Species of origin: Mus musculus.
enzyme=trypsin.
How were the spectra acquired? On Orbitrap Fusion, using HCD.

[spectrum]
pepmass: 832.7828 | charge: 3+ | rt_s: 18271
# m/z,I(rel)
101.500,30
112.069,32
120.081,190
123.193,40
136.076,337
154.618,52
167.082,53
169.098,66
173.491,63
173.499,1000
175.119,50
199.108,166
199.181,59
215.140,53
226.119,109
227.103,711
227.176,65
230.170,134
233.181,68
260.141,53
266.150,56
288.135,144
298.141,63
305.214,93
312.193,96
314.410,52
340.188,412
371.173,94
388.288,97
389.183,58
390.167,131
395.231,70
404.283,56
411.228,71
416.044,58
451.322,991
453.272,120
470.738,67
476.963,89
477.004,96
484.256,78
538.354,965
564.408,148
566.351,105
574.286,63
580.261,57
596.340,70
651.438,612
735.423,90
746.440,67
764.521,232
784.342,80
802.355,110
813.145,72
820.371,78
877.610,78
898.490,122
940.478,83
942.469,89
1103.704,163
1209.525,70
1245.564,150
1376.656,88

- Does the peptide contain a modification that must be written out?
  Yes, the peptide carries carbamidomethylation on C5 and a TMTpro tag on K19.

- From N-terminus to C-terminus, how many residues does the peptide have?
  Number of residues: 19.

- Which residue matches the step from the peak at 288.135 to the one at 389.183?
  With a residue mass of 101.048, threonine (T) matches the gap of 101.048.

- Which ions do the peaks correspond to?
  y(1)	451.322
y(2)	538.354
y(3)	651.438
y(4)	764.521
y(5)	877.610
y(7)	1103.704
b(2)	288.135
b(3)	389.183
b(7)	820.371
b(10)	1209.525
b(3)-H2O	371.173
b(4)-H2O	484.256
b(7)-H2O	802.355
a(2)	260.141
AP internal	169.098
TP internal	199.108
II-CO internal	199.181
TL internal	215.140
PE internal	227.103
II internal	227.176
APE internal	298.141
PEI internal	340.188
PEY internal	390.167
LAPE internal	411.228
PEII internal	453.272
PEYLA internal	574.286
imm(Y)	136.076
cleaved tag	305.214

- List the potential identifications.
  TWTLC[Carbamidomethyl]GTPEYLAPEIILSK[TMTpro]
Assignment confidence: confident

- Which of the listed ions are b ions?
  b2, b3, b7 and b10.

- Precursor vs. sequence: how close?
  Taking 832.7842 as the calculated m/z, the error equals -1.6 ppm.